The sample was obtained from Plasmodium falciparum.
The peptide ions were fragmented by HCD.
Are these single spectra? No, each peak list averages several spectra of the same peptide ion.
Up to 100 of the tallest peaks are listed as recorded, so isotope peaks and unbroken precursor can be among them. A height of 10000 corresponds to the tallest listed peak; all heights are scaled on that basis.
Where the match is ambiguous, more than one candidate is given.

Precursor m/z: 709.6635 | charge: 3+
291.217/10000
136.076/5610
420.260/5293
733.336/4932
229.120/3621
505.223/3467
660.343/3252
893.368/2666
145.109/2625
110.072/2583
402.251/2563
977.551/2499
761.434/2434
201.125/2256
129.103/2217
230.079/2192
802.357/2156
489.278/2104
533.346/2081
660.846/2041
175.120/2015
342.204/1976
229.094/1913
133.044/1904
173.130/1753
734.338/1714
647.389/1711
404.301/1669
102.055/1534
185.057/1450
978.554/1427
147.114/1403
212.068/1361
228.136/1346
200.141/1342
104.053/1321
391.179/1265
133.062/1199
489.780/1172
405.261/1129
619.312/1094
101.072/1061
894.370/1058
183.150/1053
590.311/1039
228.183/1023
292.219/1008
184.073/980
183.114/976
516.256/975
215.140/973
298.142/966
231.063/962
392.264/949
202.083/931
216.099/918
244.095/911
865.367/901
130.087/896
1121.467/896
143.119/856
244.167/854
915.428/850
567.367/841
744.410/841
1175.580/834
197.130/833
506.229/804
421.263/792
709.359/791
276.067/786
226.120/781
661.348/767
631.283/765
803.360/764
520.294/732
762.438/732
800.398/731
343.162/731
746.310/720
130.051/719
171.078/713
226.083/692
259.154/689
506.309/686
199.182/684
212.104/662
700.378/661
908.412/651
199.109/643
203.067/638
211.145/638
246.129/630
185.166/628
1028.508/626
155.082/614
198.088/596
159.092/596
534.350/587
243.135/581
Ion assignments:
- 291.217: y1 +K[iTRAQ4plex]
- 420.260: y2 +E
- 533.346: y3 +I
- 647.389: y4 +N
- 761.434: y5 +N
- 391.179: b2 +[iTRAQ4plex]-MD
- 505.223: b3 +N
- 733.336: b5 +ID
- 893.368: b6 +C[Carbamidomethyl]
- 402.251: y2-H2O
- 744.410: y5-NH3
- 865.367: a6
- 343.162: int(DNI)
- 102.055: E immonium
- 104.053: M immonium
- 133.044: C(cam) immonium
- 145.109: cleaved tag
- 292.219: y1 isotope
- 421.263: y2 isotope
- 506.229: b3 isotope
- 534.350: y3 isotope
- 734.338: b5 isotope
- 762.438: y5 isotope
- 894.370: b6 isotope
Putative peptide: [iTRAQ4plex]-MDNIDC[Carbamidomethyl]IDNMNNIEK[iTRAQ4plex]
Match confidence: 99%
PTMs: an iTRAQ 4-plex tag on the N-terminus, carbamidomethylation on C6 and an iTRAQ 4-plex tag on K15; Formula: C80[13C]6H143N23[15N]2O31S3; Monoisotopic mass: 2125.9686 Da; Explained intensity: 36%; Bonds covered: 9 of 14; Order not fixed by the main ion series: M1-D2, I4-D5, I7-M10